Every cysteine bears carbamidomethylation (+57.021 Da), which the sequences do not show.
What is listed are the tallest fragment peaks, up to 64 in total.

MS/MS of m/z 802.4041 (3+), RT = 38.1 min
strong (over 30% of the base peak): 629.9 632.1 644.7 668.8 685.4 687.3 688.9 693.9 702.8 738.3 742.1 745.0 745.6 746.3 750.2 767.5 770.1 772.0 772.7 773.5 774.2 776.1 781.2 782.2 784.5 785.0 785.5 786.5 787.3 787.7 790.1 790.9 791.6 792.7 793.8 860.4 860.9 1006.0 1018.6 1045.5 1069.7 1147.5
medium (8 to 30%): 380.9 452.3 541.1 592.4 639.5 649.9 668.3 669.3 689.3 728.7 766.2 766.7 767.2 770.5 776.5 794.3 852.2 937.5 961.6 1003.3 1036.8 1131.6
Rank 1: LRSPFGSDASQKETDTPEAAVAK
Conf.: 90%
Mods: none | Monoisotopic mass: 2404.1870 Da | Error: +1.4 ppm | Intensity explained: 16% | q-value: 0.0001 | Precursor neutral mass: 2404.190 Da | Residues the ladder does not order: L1-D8, Q11-K12, T14-T16, P17-E18, A19-K23
Explained peaks: {"649.9": "b18^3+", "668.3": "y7-NH3", "685.4": "y7", "702.8": "b13^2+", "738.3": "y14^2+", "773.5": "y15^2+", "860.4": "b8", "860.9": "b16^2+", "1018.6": "b10", "1131.6": "y11"}

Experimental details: Origin (species): Arabidopsis thaliana. The protease used was trypsin. Which instrument and fragmentation? Orbitrap Fusion and CID. The fragment scans are low resolution (about ±0.5 m/z).